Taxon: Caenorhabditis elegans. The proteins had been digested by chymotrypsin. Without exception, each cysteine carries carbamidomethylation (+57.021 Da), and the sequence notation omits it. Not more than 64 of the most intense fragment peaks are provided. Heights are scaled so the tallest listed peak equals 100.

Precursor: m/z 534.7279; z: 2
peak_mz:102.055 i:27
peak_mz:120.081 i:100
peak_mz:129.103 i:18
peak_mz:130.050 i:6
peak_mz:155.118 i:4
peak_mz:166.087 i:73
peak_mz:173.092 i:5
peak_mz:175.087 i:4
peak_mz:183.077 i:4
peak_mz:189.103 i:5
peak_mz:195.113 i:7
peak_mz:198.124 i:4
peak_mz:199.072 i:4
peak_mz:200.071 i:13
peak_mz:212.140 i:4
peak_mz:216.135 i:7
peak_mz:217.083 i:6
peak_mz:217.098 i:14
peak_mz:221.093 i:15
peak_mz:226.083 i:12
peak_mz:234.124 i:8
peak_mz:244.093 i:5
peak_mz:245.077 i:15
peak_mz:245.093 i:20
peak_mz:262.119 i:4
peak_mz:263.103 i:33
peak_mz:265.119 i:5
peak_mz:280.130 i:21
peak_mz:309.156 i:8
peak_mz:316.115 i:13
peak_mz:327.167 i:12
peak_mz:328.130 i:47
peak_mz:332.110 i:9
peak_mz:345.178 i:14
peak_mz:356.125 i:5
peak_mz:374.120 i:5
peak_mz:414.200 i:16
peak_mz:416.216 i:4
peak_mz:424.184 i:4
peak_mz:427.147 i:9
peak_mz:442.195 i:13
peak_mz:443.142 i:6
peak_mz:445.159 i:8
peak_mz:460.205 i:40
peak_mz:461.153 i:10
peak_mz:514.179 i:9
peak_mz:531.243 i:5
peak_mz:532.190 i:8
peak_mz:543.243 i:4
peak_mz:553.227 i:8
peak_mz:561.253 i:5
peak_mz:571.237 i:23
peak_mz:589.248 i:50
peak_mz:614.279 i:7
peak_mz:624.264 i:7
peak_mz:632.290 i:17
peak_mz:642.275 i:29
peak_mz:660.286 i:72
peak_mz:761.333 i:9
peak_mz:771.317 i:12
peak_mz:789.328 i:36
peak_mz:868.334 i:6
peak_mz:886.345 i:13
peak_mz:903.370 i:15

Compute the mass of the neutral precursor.
Take the m/z, subtract 1.00728, multiply what remains by 2, and you get 1067.441 Da.

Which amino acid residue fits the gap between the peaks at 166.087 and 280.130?
The peaks are 114.043 apart, matching asparagine (N) with residue mass 114.043.

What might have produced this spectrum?
KSEDEAENF (confidence 0.99)

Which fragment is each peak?
120.081 [Imm-F], 166.087 [y1], 660.286 [b6], 589.248 [b5], 460.205 [b4], 789.328 [b7], 263.103 [y2-NH3], 642.275 [b6-H2O], 102.055 [Imm-E], 571.237 [b5-H2O], 280.130 [y2], 632.290 [a6], 245.077 [internal ED], 903.370 [b8], 345.178 [b3], 886.345 [b8-NH3], 442.195 [b4-H2O], 316.115 [internal DEA], 771.317 [b7-H2O], 327.167 [b3-H2O], 226.083 [internal EN-H2O], 461.153 [internal SEDE], 332.110 [internal SED], 761.333 [a7], 445.159 [internal EDEA], 216.135 [b2], 217.083 [internal SE], 561.253 [a5], 374.120 [internal EDE], 244.093 [internal EN], 198.124 [b2-H2O], 199.072 [internal SE-H2O], 262.119 [y2-H2O]